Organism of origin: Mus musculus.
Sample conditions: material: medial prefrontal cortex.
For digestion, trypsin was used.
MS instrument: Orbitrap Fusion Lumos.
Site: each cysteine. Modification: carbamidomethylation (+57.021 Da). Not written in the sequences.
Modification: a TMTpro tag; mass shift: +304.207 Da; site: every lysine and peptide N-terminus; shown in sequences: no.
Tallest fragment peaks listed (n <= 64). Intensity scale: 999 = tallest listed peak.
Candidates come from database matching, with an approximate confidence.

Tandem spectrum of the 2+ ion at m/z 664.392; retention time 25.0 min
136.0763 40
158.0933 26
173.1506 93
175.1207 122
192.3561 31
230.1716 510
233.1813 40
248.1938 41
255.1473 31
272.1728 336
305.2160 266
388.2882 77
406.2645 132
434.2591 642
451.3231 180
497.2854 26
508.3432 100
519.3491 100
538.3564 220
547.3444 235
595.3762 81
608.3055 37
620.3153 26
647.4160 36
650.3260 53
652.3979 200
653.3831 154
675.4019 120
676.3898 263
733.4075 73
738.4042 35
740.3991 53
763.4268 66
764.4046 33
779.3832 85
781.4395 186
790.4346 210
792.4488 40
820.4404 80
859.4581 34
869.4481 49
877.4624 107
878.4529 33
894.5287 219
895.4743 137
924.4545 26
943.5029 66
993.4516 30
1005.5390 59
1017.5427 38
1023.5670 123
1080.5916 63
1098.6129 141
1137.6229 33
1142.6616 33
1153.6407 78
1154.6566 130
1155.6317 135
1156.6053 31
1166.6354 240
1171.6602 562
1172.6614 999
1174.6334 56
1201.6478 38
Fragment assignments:
y1 451.3231
y2 508.3432
y3 595.3762
y4 652.3979
y5 781.4395
y6 894.5287
b1 434.2591
b2 547.3444
b3 676.3898
b4 733.4075
b5 820.4404
b6 877.4624
y5-H2O 763.4268
b6-H2O 859.4581
a1 406.2645
a2 519.3491
a5 792.4488
cleaved tag 305.2160
Best candidate: ELEGSGK
Probability correct: 0.99
Monoisotopic mass: 1326.7640 Da; Explained intensity: 35%; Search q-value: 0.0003; Protein's organism: Mus musculus; Neutral mass: 1326.769 Da; Order not fixed by the main ion series: none